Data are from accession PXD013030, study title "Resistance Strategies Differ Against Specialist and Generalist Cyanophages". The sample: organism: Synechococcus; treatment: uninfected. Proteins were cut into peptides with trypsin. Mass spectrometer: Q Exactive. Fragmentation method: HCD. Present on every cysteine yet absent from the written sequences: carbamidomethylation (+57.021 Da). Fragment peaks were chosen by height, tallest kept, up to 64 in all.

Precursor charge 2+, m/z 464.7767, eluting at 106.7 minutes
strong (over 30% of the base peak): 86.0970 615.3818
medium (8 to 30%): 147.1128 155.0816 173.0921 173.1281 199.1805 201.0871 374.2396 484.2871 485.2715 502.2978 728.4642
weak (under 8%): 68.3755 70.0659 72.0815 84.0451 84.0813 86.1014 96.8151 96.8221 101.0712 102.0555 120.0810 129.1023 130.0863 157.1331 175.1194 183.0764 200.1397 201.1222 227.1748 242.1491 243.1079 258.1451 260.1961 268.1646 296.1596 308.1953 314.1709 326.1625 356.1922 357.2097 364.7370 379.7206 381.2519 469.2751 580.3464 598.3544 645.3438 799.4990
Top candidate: EALLQNLK
Confidence: 99%
Mods: none
Elemental formula: C41H73N11O13
Calculated mass: 927.5389 Da
Error: -0.1 ppm
Bond coverage: 7 of 7
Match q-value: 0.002
What each peak is:
E-H2O immonium	84.0451
K-NH3 immonium	84.0813
L/I immonium	86.0970
Q immonium	101.0712
a1	102.0555
y1-H2O	129.1023
y1-NH3	130.0863
y1	147.1128
a2	173.0921
b2-H2O	183.0764
int LL-CO	199.1805
b2	201.0871
int LL	227.1748
int LQ	242.1491
int QN	243.1079
y2	260.1961
b3-H2O	296.1596
y5^2	308.1953
b3	314.1709
int LQN	356.1922
y3-NH3	357.2097
y6^2	364.7370
y3	374.2396
int LLQN	469.2751
y4-H2O	484.2871
y4-NH3	485.2715
y4	502.2978
y5-NH3	598.3544
y5	615.3818
y6	728.4642
y7	799.4990